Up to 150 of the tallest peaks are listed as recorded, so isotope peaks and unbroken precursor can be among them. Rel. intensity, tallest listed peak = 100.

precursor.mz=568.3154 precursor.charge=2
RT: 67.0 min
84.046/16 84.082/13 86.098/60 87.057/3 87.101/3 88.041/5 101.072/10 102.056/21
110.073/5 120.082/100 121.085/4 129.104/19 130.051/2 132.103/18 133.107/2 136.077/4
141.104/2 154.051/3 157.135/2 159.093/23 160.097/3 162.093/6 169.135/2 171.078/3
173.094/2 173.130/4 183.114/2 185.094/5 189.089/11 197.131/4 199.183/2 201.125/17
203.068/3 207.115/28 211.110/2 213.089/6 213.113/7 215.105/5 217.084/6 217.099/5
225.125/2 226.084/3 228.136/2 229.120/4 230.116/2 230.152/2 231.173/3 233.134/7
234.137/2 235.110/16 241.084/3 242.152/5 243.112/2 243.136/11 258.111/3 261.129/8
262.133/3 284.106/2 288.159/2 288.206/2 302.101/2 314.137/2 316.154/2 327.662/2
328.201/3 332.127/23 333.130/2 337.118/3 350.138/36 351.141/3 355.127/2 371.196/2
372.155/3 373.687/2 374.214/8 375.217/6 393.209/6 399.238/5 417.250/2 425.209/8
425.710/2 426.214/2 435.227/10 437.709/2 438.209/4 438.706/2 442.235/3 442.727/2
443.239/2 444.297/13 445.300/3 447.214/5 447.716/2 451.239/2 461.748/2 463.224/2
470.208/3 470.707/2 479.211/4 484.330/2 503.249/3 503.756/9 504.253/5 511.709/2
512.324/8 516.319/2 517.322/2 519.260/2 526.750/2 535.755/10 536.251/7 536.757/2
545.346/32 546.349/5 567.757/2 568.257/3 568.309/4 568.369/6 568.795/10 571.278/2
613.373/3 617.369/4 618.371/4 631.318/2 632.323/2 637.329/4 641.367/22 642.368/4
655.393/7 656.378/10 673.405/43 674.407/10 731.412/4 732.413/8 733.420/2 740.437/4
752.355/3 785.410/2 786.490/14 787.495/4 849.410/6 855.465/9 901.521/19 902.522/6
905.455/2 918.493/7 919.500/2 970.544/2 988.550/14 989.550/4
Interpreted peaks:
y1 +L 132.103
y2 +V 231.173
y4 +GR 444.297
y5 +T 545.346
y6 +Q 673.405
y7 +I 786.490
y8 +D 901.521
y9 +S 988.550
b2 +FS 235.110
b3 +D 350.138
b4 +I 463.224
b8 905.455
y6-H2O 655.393
y6-NH3 656.378
y6-H2O++ 328.201
y9-H2O 970.544
b2-H2O 217.099
b3-H2O 332.127
a2 207.115
a4 435.227
precursor++ 568.309
int(DI-CO) 201.125
int(SD) 203.068
int(DI) 229.120
int(QT) 230.116
int(IQ) 242.152
int(SDI) 316.154
int(QTGR) 443.239
immonium Q-NH3 84.046
immonium L/I 86.098
immonium D 88.041
immonium Q 101.072
immonium F 120.082
immonium L/I 13C 87.101
immonium F 13C 121.085
y1 13C 133.107
b3-H2O 13C 333.130
b3 13C 351.141
y4 13C 445.300
y5 13C 546.349
y6 13C 674.407
y7 13C 787.495
y8 13C 902.522
y9 13C 989.550
Possible identities:
1) FSDIQTGRVL - 0.99
Modified residues: none | Chemical formula: C50H82N14O16 | Matched intensity: 55% | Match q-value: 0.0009 | Taxon: Homo sapiens | Order not fixed by the main ion series: G7-R8

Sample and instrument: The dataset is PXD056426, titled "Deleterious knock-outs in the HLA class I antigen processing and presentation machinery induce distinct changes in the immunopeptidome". This sample is of Homo sapiens origin. Recorded for this sample: strain: HAP1; material: cultured cells; extract: HLA class I immunopeptides (W6/32 immunoprecipitation). Take into account that no protease digestion was applied to these peptides. Acquired on Q Exactive HF with HCD.